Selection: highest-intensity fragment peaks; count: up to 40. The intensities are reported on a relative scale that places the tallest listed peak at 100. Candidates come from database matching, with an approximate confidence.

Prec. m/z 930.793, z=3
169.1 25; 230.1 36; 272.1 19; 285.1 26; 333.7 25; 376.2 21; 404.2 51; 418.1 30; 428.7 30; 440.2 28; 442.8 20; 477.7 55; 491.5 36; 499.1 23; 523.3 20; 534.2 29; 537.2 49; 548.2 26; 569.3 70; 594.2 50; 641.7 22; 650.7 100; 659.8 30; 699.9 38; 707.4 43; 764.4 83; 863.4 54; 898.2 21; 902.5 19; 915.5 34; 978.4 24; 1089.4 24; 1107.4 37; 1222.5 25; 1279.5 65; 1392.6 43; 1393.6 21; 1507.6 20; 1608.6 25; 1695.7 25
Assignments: 272.1: y2; 440.2: y4; 537.2: y5; 594.2: y6; 707.4: y7; 764.4: y8; 863.4: y9; 1107.4: y11; 1222.5: y12; 1279.5: y13; 1392.6: y14; 1507.6: y15; 1608.6: y16; 1695.7: y17; 418.1: b5(2+); 491.5: b6(2+); 548.2: b7(2+); 699.9: b10(2+); 1089.4: y11-18; 569.3: b3-98; 285.1: b3-98(2+); 333.7: b4-98(2+); 442.8: b6-98(2+); 499.1: b7-98(2+); 650.7: b10-98(2+); 915.5: b15-98(2+); 978.4: y10 or y19(2+); 1393.6: y14 M+1
Putative peptide: (+229.16)-RNS(+79.97)PAFLSTDLGDEDVGLGPPAPR - 0.99
Mods: a TMT 6/10/11-plex tag on the N-terminus and phosphorylation on S3; Theoretical neutral mass: 2789.3588 Da; Explained intensity: 75%; Bond coverage: 16 of 23; Species: Homo sapiens

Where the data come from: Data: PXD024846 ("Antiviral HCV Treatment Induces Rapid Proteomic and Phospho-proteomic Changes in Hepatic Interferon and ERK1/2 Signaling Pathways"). The sample was sourced from Homo sapiens. Sample details: material: liver biopsy; clinical group: chronic hepatitis C virus infection; treatment: before and after direct-acting antiviral therapy mixed in TMT plex. Analysis was carried out on Orbitrap Fusion. Fragment masses are of low resolution, good to about 0.5 m/z.